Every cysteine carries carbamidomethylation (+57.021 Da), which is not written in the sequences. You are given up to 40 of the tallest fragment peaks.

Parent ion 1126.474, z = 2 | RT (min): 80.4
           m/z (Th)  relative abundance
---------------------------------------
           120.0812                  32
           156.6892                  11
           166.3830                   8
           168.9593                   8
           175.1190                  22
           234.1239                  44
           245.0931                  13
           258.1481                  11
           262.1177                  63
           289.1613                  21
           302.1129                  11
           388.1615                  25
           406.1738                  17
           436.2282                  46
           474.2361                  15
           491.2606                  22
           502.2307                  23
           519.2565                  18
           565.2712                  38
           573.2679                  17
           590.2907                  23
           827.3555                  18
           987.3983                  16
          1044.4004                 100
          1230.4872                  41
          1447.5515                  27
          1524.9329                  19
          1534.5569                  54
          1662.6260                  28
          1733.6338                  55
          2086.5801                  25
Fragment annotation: y1 (175.1190), y2 (289.1613), y3 (436.2282), y4 (565.2712), y6 (827.3555), y7 (987.3983), y8 (1044.4004), y9 (1230.4872), y11 (1447.5515), y12 (1534.5569), y13 (1662.6260), b2 (262.1177), b4 (406.1738), b5 (519.2565), b6 (590.2907), b2-NH3 (245.0931), b4-H2O (388.1615), b5-NH3 (502.2307), b6-NH3 (573.2679), a2 (234.1239), a5 (491.2606), imm(F) (120.0812)
Sequence: NFSGLAQSGCWGCFDEFNR
Certainty: 90%
Elemental formula: C97H134N28O31S2; Calculated mass: 2250.9211 Da; Share of listed intensity explained: 81%; Bond coverage: 14 of 18; Measured neutral mass: 2250.933 Da; Order not shown by the fragments: N1-F2, S3-G4, G9-C10, F14-D15

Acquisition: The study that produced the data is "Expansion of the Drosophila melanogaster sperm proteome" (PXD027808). Derived from Drosophila melanogaster. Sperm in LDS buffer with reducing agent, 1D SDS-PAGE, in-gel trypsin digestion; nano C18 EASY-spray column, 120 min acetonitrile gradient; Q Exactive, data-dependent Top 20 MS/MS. Conditions of this sample: strain: w1118; material: sperm from seminal vesicles; time: 7 days old; medium: cornmeal medium. The digestion used trypsin. The mass spectrometer used for acquisition was Q Exactive.